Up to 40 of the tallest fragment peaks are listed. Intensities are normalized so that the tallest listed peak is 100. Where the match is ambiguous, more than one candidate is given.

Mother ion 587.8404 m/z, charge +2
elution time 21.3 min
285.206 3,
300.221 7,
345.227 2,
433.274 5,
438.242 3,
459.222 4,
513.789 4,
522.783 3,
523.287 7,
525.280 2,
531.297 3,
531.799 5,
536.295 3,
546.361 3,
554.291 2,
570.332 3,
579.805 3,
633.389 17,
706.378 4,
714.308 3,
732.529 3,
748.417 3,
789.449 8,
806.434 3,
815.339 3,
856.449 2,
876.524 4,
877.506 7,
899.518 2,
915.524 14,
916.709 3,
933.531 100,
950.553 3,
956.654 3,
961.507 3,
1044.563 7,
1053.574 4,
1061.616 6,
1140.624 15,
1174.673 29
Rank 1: LQGSGVSLASKK
Conf.: secure, 99%
Calculated mass: 1173.6717 Da
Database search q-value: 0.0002
Source protein: Neuroblast differentiation-associated protein AHNAK (AHNAK, Q09666)
Taxon: Homo sapiens
Precursor neutral mass: 1173.666 Da
Fragment matches:
933.531,y10
1174.673,prec
633.389,y6
915.524,y10-H2O
1044.563,y11-NH3
433.274,y4
546.361,y5
522.783,y11-NH3^2
531.297,y11^2

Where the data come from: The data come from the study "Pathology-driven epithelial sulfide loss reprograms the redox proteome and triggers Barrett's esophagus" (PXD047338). The sample material stems from Homo sapiens. The sample: material: esophageal biopsy. Protease used: trypsin. These spectra were measured on timsTOF Pro 2.